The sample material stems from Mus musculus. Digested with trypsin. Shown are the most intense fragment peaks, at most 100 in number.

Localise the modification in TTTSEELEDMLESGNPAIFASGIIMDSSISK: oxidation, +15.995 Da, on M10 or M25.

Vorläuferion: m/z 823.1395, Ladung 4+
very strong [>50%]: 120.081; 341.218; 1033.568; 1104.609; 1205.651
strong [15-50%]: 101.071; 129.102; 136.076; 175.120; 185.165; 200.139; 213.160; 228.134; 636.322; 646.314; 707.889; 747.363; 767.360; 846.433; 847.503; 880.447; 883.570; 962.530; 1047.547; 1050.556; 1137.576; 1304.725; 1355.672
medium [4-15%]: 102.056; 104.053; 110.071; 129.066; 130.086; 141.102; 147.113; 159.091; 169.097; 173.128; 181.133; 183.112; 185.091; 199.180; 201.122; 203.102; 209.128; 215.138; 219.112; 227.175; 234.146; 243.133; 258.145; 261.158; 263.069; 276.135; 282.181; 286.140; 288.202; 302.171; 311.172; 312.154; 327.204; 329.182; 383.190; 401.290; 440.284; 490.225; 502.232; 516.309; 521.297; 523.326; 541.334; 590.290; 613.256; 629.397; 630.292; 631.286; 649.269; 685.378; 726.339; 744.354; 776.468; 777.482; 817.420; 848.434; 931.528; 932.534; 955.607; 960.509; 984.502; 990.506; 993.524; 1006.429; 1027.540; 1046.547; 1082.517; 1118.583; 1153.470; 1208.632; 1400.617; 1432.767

The modified residue is M10: TTTSEELEDM(+15.99)LESGNPAIFASGIIMDSSISK. The ions y7 at 767.360, y8 at 880.447 and y11 at 1137.576 fit M10 and not M25.

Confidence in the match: 99%
Peaks accounted for: 120.081: immonium F | 767.360: y7 | 880.447: y8 | 1137.576: y11 | 636.322: y6 | 129.102: y1-H2O | 1050.556: y10 | 1355.672: y13 | 1208.632: y12 | 102.056: immonium E | 521.297: y5 | 234.146: y2 | 147.113: y1 | 1006.429: b9 | 130.086: y1-NH3 | 329.182: internal ASGI | 744.354: b7-H2O | 203.102: b2 | 649.269: b6 | 993.524: y9 | 282.181: internal PAI | 286.140: b3-H2O | 258.145: internal SGI | 185.091: b2-H2O | 1153.470: b10 | 104.053: immonium M
Probable co-eluting peptide: IVQVTAADAFLDLIR, charge 2, m/z 822.97; its peaks: 175.120: y1 | 213.160: b2 | 288.202: y2 | 341.218: b3 | 401.290: y3 | 541.334: b5 | 629.397: y5 | 776.468: y6 | 847.503: y7 | 962.530: y8 | 1033.568: y9 | 1104.609: y10 | 1205.651: y11 | 1304.725: y12